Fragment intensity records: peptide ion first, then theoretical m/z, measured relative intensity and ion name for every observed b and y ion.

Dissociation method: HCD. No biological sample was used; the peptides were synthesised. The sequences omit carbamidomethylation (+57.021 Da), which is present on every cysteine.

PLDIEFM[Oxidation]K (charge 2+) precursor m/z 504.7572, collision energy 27
147.113   16 [y1]
211.144   62 [b2]
294.148   9 [y2]
326.171   32 [b3]
439.255   9 [b4]
441.217   16 [y3]
568.298   12 [b5]
570.259   17 [y4]
683.343   23 [y5]
715.366   7 [b6]
798.370   100 [y6]
862.401   4 [b7]
911.454   37 [y7]

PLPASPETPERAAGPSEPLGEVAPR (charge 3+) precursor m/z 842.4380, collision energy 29
175.119   6 [y1]
211.144   34 [b2]
419.743   11 [y8++]
466.266   6 [b5]
628.341   5 [y6]
838.478   15 [y8]
866.952   21 [y17++]
917.476   26 [y18++]
981.998   9 [y19++]
1030.524   97 [y20++]
1074.040   50 [y21++]
1109.559   26 [y22++]
1158.085   100 [y23++]

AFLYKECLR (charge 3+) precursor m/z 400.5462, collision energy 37
175.119   30 [y1]
219.113   11 [b2]
288.203   8 [y2]
353.189   16 [y5++]
434.721   7 [y6++]
448.234   34 [y3]
577.276   100 [y4]
705.371   80 [y5]
868.435   36 [y6]
981.519   2 [y7]

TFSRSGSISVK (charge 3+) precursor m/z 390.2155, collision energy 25
147.113   11 [y1]
246.181   3 [y2]
249.123   4 [b2]
333.213   4 [y3]
417.246   1 [y8++]
446.297   1 [y4]
460.762   100 [y9++]
462.233   3 [b9++]
511.767   1 [b10++]
533.329   1 [y5]
534.296   56 [y10++]
590.351   1 [y6]
636.310   1 [b6]
677.383   2 [y7]
723.342   1 [b7]
923.458   1 [b9]

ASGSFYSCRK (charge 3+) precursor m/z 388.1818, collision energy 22
147.113   5 [y1]
159.076   13 [b2]
357.174   3 [y5++]
430.708   10 [y6++]
463.245   2 [y3]
474.224   13 [y7++]
502.735   89 [y8++]
546.251   100 [y9++]
550.277   7 [y4]
713.340   10 [y5]

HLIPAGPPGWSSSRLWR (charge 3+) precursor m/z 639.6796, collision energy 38
175.119   35 [y1]
251.150   97 [b2]
361.198   3 [y2]
364.234   21 [b3]
474.282   5 [y3]
616.320   7 [y10++]
664.847   23 [y11++]
693.357   24 [y12++]
728.876   14 [y13++]
777.402   100 [y14++]
833.944   28 [y15++]
891.480   3 [y7]
1231.633   2 [y10]